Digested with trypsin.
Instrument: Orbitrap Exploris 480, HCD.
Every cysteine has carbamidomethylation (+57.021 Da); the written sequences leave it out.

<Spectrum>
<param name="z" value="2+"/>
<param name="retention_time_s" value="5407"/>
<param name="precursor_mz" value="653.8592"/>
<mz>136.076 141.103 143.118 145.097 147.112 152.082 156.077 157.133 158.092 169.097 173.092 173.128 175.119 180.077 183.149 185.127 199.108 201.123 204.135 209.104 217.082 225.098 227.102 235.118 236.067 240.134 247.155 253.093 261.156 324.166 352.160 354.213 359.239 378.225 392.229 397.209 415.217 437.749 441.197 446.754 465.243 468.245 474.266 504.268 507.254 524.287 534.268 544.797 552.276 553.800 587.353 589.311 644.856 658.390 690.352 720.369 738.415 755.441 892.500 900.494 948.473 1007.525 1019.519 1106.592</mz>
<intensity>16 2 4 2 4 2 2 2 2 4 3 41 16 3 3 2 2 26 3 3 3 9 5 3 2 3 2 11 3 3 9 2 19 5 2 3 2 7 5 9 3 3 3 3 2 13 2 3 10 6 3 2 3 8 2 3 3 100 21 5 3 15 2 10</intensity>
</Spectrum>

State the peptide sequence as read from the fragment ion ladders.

The precursor is at m/z 653.8592, its charge is 2+, and its neutral mass is 1305.704 Da.

Beginning at water plus a proton (19.018), read the y ions from the C-terminus:
y1 175.119: +156.101 = R
y3 359.239: +184.120 = maybe A + L/I; order not shown
y4 474.266: +115.027 = D
y5 587.353: +113.087 = L/I
y6 658.390: +71.037 = A
y7 755.441: +97.051 = P
y8 892.500: +137.059 = H
y9 1007.525: +115.025 = D
y10 1106.592: +99.067 = V
From the last y ion to the whole peptide (MH+): 200.12 = maybe L/I + S, or T + V; order not shown

b-ion ladder, read starting at the N-terminus, from a single proton (1.007):
b2 201.123: +200.116 = maybe L/I + S, or T + V; order not shown
b4 415.217: +214.094 = maybe D + V; order not shown
b5 552.276: +137.059 = H
b7 720.369: +168.093 = maybe A + P; order not shown
b9 948.473: +228.104 = maybe D + L/I, or E + V, or M + P, or N + N; order not shown
b10 1019.519: +71.046 = A
MH+ - H2O - last b ion: 269.18 = maybe L/I + R; order not shown

From b 1019.519, y 175.119 and the neutral mass: 113.08 = L/I

Partial sequence: [200.116 Da]VDHPALDALR. Mass does not tell L from I, so L stands for either.

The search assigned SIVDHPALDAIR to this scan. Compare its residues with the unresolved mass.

SI weighs 200.116, for the gap of 200.116.
Calculated mass 1305.704 Da; observed 1305.704 Da.

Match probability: 0.99
Explained peaks: int. PA-CO at 141.103, int. AL-CO at 157.133, y1-NH3+ at 158.092, int. PA at 169.097, a2+ at 173.128, y1+ at 175.119, int. AL at 185.127, b2+ at 201.123, int. DH-CO at 225.098, int. HP at 235.118, int. DH at 253.093, int. VDH at 352.160, y3+ at 359.239, y7++ at 378.225, b4-H2O+ at 397.209, b4+ at 415.217, y8-H2O++ at 437.749, y8++ at 446.754, int. IVDH at 465.243, int. PALDA at 468.245, y4+ at 474.266, y9++ at 504.268, b5-H2O+ at 534.268, y10-H2O++ at 544.797, b5+ at 552.276, y10++ at 553.800, y5+ at 587.353, precursor-H2O++ at 644.856, y6+ at 658.390, b7+ at 720.369, y7-NH3+ at 738.415, y7+ at 755.441, y8+ at 892.500, b9+ at 948.473, y9+ at 1007.525, b10+ at 1019.519, y10+ at 1106.592